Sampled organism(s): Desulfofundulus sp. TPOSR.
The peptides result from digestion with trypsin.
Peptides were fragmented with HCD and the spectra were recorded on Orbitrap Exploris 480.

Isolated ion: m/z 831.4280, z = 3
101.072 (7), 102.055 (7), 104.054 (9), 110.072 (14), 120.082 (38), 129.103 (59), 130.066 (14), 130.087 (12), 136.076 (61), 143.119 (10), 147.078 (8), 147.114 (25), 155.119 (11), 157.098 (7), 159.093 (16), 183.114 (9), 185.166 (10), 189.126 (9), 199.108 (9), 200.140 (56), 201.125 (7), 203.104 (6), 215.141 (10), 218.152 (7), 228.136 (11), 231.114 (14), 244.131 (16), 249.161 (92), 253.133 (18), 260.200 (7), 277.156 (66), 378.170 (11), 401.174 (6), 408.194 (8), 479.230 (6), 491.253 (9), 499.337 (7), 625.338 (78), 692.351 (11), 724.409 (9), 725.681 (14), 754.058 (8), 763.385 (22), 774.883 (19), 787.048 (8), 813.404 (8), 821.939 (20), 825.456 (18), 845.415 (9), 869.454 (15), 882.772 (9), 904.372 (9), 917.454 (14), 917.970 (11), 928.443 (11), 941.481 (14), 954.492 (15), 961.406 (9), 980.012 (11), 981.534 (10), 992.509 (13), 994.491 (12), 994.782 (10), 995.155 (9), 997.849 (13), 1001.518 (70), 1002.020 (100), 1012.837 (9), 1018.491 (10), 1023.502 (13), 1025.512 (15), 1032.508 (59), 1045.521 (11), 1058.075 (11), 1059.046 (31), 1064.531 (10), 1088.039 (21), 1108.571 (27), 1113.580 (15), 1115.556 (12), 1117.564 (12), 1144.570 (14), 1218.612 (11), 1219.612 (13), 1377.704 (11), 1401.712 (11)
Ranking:
  LYVDPATGEKSLTYETVPFYAK | 99%
Modifications: none
Error: +4.0 ppm
Matched intensity: 55%
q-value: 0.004
Protein: NADH-quinone oxidoreductase subunit F (SAMN02745219_03254, A0A1M6LVU7)
Protein positions: 146-167
Measured neutral mass: 2491.262 Da
Annotated peaks: Imm-E 102.055; Imm-F 120.082; y1-H2O 129.103; y1-NH3 130.087; Imm-Y 136.076; y1 147.114; y2-H2O 200.140; y2-NH3 201.125; internal LT 215.141; y2 218.152; a2 249.161; b2 277.156; internal YVD 378.170; internal PFY 408.194; internal PFYA 479.230; b4 491.253; y5 625.338; y6 724.409; y7 825.456; b9-H2O 928.443; y8 954.492; y18-H2O^2+ 992.509; y18^2+ 1001.518; y18^2+ M+1 1002.020; y20^2+ 1108.571; y9 1117.564; b11-NH3 1144.570; y10 1218.612; y10 M+1 1219.612; y12-NH3 1401.712